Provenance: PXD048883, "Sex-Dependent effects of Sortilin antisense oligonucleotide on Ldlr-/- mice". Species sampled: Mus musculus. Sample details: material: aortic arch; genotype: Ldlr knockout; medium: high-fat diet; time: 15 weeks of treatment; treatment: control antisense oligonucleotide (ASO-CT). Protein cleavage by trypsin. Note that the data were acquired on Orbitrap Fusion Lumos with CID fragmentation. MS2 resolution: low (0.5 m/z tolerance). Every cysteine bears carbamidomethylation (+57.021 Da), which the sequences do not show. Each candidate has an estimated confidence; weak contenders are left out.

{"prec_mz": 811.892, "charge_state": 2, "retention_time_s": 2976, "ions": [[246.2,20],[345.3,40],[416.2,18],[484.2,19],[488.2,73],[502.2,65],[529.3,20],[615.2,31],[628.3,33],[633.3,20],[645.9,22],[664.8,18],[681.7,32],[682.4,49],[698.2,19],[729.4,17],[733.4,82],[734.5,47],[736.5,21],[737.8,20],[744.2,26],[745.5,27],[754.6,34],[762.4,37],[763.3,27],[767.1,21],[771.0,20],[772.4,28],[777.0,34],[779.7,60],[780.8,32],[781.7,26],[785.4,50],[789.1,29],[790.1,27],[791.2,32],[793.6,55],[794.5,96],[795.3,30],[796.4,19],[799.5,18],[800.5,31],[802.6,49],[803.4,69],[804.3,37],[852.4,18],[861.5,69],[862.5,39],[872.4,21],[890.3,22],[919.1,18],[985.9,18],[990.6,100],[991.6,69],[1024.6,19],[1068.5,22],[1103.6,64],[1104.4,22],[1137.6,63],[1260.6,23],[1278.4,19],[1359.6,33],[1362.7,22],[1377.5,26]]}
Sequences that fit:
1) EMSGDLEQGM[+15.9949]LAVVK (99%)
Modifications: oxidation on M10
Theoretical neutral mass: 1621.7691 Da
Intensity explained: 45%
Protein match: Annexin A11 (Anxa11, P97384)
Species: Mus musculus
Order taken from the database: E1-M2, S3-D5, G9-M10, V14-K15
Peak labels: 246.2 y2, 345.3 y3, 416.2 y4, 502.2 b5-H2O, 529.3 y5, 615.2 b6-H2O, 633.3 b6, 682.4 y13²⁺, 733.4 y7, 734.5 y7 13C, 744.2 b7-H2O, 762.4 b7, 802.6 parent-H2O²⁺, 861.5 y8, 862.5 y8 13C, 872.4 b8-H2O, 890.3 b8, 990.6 y9, 991.6 y9 13C, 1103.6 y10, 1260.6 b12-H2O, 1278.4 b12, 1359.6 b13-H2O, 1362.7 y13, 1377.5 b13